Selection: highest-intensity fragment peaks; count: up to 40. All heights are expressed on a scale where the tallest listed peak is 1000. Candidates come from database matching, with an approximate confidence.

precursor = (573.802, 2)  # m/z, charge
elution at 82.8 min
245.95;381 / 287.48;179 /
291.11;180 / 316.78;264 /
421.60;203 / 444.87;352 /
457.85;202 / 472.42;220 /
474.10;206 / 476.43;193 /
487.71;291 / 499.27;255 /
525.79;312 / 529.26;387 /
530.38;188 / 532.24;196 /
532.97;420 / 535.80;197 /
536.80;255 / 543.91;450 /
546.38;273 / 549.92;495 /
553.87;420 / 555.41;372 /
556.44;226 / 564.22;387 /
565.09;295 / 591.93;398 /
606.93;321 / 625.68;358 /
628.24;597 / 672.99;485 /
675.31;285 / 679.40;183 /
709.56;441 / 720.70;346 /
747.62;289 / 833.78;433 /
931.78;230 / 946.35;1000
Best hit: SIDDLELSVR
Assignment confidence: very likely, 90%
Monoisotopic mass: 1145.5928 Da
Share of listed intensity explained: 16%
Bond coverage: 3 of 9
Protein match: DNA-directed RNA polymerase subunit alpha (rpoA, A0ABQ0E9W4)
Position in protein: 267-276
Observed mass: 1145.589 Da
What each peak is: y4+ (474.10), y8+ (946.35), b5+ (543.91), b6+ (672.99)

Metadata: Organism: Desulfovibrio falkowii. Sample conditions: strain: G11 (DSM 7057); material: cells; medium: heterotrophic (acetate/H2/CO2/sulphate); time: late exponential phase. Proteolytic enzyme: trypsin. Data were collected with CID fragmentation on LTQ Orbitrap. MS2 resolution: low (0.5 m/z tolerance).